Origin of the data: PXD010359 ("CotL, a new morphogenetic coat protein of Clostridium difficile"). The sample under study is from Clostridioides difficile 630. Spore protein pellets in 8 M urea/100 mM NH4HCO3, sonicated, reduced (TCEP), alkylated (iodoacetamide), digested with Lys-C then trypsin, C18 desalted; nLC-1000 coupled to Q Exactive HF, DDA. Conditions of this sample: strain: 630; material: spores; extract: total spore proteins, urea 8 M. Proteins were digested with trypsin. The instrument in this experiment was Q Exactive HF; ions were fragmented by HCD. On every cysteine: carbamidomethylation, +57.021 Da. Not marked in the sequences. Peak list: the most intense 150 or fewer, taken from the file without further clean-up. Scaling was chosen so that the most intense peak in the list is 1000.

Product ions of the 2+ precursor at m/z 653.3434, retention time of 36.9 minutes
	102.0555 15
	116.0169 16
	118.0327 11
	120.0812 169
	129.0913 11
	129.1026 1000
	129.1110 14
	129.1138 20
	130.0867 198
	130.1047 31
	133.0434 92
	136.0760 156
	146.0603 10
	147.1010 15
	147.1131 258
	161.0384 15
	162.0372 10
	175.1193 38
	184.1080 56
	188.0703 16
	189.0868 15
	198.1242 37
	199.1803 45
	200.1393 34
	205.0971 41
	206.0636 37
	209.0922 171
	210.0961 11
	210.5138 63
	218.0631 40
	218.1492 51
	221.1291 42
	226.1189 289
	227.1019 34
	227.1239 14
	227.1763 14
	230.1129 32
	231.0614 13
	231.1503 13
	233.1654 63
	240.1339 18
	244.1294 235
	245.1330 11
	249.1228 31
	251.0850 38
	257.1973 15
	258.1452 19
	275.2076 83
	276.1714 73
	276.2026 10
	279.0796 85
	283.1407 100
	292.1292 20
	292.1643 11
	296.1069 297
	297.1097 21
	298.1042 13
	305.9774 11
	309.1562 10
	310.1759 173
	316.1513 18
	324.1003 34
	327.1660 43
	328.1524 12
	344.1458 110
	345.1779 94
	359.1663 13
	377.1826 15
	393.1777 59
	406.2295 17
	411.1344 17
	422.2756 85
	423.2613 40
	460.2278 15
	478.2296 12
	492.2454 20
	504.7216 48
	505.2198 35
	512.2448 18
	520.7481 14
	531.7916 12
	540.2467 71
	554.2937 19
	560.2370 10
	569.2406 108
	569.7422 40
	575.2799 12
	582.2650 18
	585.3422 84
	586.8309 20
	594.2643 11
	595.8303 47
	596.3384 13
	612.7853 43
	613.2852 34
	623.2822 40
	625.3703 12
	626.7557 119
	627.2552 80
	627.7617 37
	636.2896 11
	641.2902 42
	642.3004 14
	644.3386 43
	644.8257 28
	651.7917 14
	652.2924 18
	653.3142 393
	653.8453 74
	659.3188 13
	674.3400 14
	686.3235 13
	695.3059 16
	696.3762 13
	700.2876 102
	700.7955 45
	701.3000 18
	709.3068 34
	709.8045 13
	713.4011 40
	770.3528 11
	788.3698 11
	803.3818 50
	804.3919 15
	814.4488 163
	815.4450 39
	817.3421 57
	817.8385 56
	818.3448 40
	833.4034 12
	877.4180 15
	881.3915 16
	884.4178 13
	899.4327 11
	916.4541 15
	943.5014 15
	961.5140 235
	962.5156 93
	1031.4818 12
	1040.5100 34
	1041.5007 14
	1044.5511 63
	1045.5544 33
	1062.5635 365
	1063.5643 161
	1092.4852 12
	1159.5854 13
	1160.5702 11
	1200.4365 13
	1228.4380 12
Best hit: DKTFTQYFKK (prob. 99%)
Precursor mass error: -3.2 ppm; Backbone bonds with an ion: 9 of 9; Protein's organism: Clostridioides difficile
Labelled peaks: 120.08 Imm-F, 129.10 y1-H2O, 130.09 y1-NH3, 136.08 Imm-Y, 147.11 y1, 221.13 internal TF-CO, 226.12 b2-H2O, 227.10 b2-NH3, 227.12 b2-H2O 13C, 230.11 internal TQ, 244.13 b2, 245.13 b2 13C, 249.12 internal TF, 257.20 y2-H2O, 275.21 y2, 276.17 internal FK, 292.13 internal QY, 327.17 b3-H2O, 328.15 b3-NH3, 345.18 b3, 377.18 internal FTQ, 393.18 internal TQY, 422.28 y3, 478.23 internal TFTQ, 492.25 b4, 531.79 y8^2+, 540.25 internal FTQY, 575.28 b5-H2O, 585.34 y4, 586.83 y9-H2O^2+, 595.83 y9^2+, 644.34 precursor-H2O^2+, 644.83 precursor-NH3^2+, 696.38 y5-NH3, 713.40 y5, 814.45 y6, 815.45 y6 13C, 884.42 b7, 943.50 y7-H2O, 961.51 y7, 962.52 y7 13C, 1031.48 b8, 1044.55 y8-H2O, 1045.55 y8-H2O 13C, 1062.56 y8, 1063.56 y8 13C, 1159.59 b9